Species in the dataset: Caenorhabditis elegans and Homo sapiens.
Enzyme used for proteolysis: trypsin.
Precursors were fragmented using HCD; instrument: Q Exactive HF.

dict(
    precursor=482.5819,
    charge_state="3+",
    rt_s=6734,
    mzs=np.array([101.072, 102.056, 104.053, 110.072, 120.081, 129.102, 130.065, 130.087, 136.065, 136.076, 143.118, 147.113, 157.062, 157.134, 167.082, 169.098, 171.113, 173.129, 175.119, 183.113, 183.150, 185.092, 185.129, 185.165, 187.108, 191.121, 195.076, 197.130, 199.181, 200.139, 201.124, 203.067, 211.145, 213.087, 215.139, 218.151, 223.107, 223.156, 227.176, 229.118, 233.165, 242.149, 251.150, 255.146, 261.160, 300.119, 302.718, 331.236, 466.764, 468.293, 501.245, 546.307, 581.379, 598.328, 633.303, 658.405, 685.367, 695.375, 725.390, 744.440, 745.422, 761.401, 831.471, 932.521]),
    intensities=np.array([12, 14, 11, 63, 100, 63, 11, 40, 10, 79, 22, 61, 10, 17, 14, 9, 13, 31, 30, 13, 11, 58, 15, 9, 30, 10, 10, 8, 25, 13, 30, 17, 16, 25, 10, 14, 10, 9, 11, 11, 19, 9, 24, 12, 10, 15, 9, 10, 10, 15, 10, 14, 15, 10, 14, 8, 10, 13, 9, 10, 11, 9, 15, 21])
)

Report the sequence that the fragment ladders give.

At charge 3+, a precursor m/z of 482.5819 gives a neutral mass of 1444.724 Da.

y ions in order from the C-terminus, measured from water plus a proton (19.018):
y1 147.113: +128.095 = K
y2 218.151: +71.038 = A
y3 331.236: +113.085 = L/I
y4 468.293: +137.057 = H
y5 581.379: +113.086 = L/I
y6 744.440: +163.061 = Y
y7 831.471: +87.031 = S
y8 932.521: +101.050 = T
What remains between the final y ion and the whole peptide (MH+)? 513.21 = an unassigned stretch

b series, N-terminal end first, starting from the mass of a proton (1.007):
b2 213.087: +212.080 = possibly D + P (order not shown)
b3 300.119: +87.032 = S

From b 300.119, y 932.521 and the neutral mass: 214.10 = possibly D + V (order not shown)

Putting the steps together: (212.080 Da)S(214.10 Da)TSYLHLAK. This is not a full sequence. Any L could be I.

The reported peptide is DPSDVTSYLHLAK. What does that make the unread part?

- DP: calculated 212.080, observed 212.080
- DV: calculated 214.095, observed 214.10
Peptide mass: 1444.720 Da (calculated).

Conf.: confident
Labelled peaks: Y immonium = 136.076, y1-H2O = 129.102, H immonium = 110.072, y1 = 147.113, a2 = 185.092, y1-NH3 = 130.087, y2-NH3 = 201.124, b2 = 213.087, y8 = 932.521, y4 = 468.293, b3 = 300.119, y5 = 581.379, y7 = 831.471, y2 = 218.151, y2-H2O = 200.139, y3 = 331.236, internal SYLH = 501.245, b2-H2O = 195.076, y6 = 744.440, y8^2+ = 466.764